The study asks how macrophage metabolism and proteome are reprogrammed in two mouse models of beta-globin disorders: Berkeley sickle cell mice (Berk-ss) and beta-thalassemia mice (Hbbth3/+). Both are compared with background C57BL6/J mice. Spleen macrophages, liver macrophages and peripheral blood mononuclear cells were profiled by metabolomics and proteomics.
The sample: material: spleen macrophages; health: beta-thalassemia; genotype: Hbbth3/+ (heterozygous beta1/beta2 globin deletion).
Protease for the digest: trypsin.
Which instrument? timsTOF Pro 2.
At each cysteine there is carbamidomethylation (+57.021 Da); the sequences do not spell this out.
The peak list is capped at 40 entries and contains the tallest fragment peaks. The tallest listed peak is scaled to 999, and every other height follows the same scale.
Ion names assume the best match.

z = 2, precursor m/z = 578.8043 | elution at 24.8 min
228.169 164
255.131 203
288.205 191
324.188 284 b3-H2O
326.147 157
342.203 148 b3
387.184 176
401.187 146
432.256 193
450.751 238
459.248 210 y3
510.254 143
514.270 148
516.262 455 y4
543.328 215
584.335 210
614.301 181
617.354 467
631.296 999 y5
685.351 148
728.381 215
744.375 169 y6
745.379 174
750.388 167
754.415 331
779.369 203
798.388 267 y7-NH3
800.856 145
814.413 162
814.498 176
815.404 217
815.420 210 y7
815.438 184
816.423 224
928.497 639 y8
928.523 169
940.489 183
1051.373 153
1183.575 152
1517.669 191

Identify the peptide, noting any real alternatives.
#1 EVLALDGFHR 99%

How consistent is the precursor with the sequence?
theoretical_mz=578.8091; error=-8.3 ppm.

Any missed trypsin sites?
None.

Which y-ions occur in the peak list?
y3, y4, y5, y6, y7 and y8.